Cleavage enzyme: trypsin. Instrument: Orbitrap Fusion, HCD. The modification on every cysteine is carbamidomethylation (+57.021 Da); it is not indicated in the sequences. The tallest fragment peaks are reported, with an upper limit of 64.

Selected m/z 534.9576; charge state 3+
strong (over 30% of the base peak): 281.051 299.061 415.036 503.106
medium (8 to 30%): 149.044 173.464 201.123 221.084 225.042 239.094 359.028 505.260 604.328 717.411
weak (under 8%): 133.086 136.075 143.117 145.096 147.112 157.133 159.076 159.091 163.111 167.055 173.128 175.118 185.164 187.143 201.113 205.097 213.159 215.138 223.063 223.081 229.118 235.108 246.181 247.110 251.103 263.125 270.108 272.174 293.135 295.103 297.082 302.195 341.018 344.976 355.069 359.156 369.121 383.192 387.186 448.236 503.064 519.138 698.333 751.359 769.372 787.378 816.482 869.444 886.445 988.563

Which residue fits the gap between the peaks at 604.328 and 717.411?
The distance between the peaks is 113.083, which fits the residue mass of leucine or isoleucine (L/I), 113.084.

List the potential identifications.
DLGTEVTAVLVGSDVK, firm, 99%

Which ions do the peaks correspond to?
147.11 y1, 246.18 y2, 448.24 y4, 505.26 y5, 604.33 y6, 717.41 y7, 816.48 y8, 988.56 y10, 229.12 b2, 387.19 b4, 787.38 b8, 886.45 b9, 698.33 b7-H2O, 769.37 b8-H2O, 201.12 a2

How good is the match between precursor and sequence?
Calculation gives m/z 534.9577, hence an error of -0.2 ppm.

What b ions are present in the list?
b2, b4, b8 and b9.

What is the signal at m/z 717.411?
The signal at m/z 717.411 is annotated y7: the last 7 residues (LVGSDVK), charge 1+.

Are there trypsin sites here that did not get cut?
None.